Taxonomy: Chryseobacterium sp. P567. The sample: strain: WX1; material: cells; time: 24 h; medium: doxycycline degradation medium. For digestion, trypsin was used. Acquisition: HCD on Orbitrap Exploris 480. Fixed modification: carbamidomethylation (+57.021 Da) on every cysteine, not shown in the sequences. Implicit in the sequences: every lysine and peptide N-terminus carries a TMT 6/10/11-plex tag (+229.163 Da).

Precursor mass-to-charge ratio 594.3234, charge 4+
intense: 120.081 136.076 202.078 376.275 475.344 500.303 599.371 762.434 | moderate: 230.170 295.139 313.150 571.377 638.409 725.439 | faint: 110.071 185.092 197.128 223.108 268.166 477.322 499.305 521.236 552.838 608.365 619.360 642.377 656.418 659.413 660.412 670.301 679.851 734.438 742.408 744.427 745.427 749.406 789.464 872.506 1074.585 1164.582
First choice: GVNVYPSQIEDAFSYVK
Match confidence: 0.99
Modified residues: only the fixed ones
Mass error: +1.0 ppm
Bond coverage: 9 of 16
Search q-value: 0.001
Observed mass: 2373.264 Da
Residues whose order the peaks leave open: G1-N3, P6-Q8, I9-A12
Assignments: 120.081 is imm F | 136.076 is imm Y | 185.092 is int(PS) | 230.170 is whole tag | 295.139 is int(PSQ-H2O) | 313.150 is int(PSQ) | 376.275 is y1 | 475.344 is y2 | 500.303 is b3 | 571.377 is a4 | 599.371 is b4 | 638.409 is y3 | 670.301 is int(PSQIED) | 725.439 is y4 | 734.438 is a5 | 744.427 is b5-H2O | 762.434 is b5 | 872.506 is y5 | 1074.585 is b8